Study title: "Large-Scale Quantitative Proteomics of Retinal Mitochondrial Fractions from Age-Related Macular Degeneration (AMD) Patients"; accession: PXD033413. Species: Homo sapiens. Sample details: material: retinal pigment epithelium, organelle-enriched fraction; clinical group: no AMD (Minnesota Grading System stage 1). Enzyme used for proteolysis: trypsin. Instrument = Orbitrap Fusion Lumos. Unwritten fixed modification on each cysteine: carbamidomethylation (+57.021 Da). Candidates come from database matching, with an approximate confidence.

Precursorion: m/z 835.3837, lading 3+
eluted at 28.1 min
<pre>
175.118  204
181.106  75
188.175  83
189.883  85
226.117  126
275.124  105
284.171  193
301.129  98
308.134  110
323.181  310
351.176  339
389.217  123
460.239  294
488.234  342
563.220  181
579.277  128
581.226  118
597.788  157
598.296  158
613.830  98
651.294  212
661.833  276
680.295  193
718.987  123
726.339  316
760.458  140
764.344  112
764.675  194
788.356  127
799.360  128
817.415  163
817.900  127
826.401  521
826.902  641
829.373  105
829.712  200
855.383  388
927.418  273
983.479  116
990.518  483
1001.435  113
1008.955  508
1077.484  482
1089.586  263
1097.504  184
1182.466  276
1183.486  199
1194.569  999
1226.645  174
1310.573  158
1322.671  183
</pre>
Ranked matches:
#1 AAAHHYGAQCDKPNKEFMLCR | confident, 99%
Modified residues: only the fixed ones | Matched intensity: 61% | Taxon: Homo sapiens | Measured neutral mass: 2503.129 Da | Order not fixed by the main ion series: G7-Q9, C10-D11, M18-C20
Annotation: 175.118 [y1], 275.124 [int(HH)], 301.129 [int(HY)], 323.181 [a4], 351.176 [b4], 460.239 [a5], 488.234 [b5], 579.277 [y4], 597.788 [y9++], 651.294 [b6], 661.833 [y10++], 726.339 [y5], 764.344 [y18+++], 764.675 [y18+++ isotope], 799.360 [y12++], 829.373 [parent-H2O+++], 829.712 [parent-NH3+++], 855.383 [y6], 927.418 [y15++], 983.479 [y7], 1008.955 [y16++], 1077.484 [y17++], 1097.504 [y8], 1182.466 [b11], 1194.569 [y9], 1310.573 [b12], 1322.671 [y10]